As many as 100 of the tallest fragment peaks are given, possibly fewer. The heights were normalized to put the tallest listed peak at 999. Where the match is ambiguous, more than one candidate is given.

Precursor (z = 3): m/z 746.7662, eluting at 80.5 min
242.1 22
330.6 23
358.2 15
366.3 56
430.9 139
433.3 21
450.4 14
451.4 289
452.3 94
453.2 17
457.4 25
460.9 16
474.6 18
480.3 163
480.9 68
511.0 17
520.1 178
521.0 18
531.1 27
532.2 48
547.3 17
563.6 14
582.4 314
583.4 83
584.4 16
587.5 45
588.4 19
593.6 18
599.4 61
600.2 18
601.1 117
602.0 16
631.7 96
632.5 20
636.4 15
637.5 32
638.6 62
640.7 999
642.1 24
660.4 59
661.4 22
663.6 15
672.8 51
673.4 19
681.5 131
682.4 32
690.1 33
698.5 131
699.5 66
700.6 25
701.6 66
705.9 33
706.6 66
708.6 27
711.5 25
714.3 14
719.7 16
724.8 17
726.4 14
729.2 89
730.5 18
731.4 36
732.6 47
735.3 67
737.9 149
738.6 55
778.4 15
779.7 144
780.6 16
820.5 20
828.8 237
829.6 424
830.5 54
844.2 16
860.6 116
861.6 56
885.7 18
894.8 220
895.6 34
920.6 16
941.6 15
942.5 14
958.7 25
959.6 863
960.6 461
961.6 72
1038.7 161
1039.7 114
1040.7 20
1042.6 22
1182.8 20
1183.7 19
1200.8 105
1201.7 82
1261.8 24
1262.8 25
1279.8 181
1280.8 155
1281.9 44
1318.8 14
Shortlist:
1. (tmtpro)-QVQAEVPGSPIFVMK(tmtpro), confident, 99%
Modifications: a TMTpro tag on the N-terminus and a TMTpro tag on K15; Molecular formula: C90[13C]14H170N20[15N]4O27S; Theoretical neutral mass: 2237.2739 Da; Explained intensity: 69%; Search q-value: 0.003; Order taken from the database: V2-Q3, G8-S9, P10-F12
Peaks accounted for: 430.9 (b5²⁺); 433.3 (b1); 451.4 (y1); 452.3 (y1 iso1); 480.3 (b6²⁺); 520.1 (y6²⁺ or b7-H2O²⁺); 582.4 (y2); 583.4 (y2 iso1); 601.1 (b9²⁺); 631.7 (y9-H2O²⁺); 640.7 (y9²⁺); 660.4 (b3); 661.4 (b3 iso1); 681.5 (y3); 682.4 (y3 iso1); 690.1 (y10²⁺); 731.4 (b4); 779.7 (b12²⁺); 828.8 (y4 or b13²⁺); 860.6 (b5); 861.6 (b5 iso1); 894.8 (b14²⁺ or y14-H2O²⁺); 959.6 (b6); 960.6 (b6 iso1); 1038.7 (y6); 1039.7 (y6 iso1); 1182.8 (y8); 1200.8 (b9); 1201.7 (b9 iso1); 1261.8 (y9-H2O); 1262.8 (y9-NH3); 1279.8 (y9); 1280.8 (y9 iso1)

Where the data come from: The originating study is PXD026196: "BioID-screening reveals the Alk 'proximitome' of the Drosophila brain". Species sampled: Drosophila melanogaster. The study maps proteins in proximity to the receptor tyrosine kinase Alk in the Drosophila larval brain by in vivo proximity labelling with BirA*, TurboID and miniTurbo fused to endogenous Alk via CRISPR/Cas9 knock-in. Biotinylated proteins were enriched on streptavidin and quantified by multiplexed TMTpro LC-MS/MS against control brains. Experimental condition: material: larval brain; extract: streptavidin pull-down of biotinylated proteins. Peptides were produced with trypsin as the protease. Mass spectrometer: Orbitrap Fusion Lumos. Fragmentation method: CID. Fragment m/z values are accurate only to about 0.5.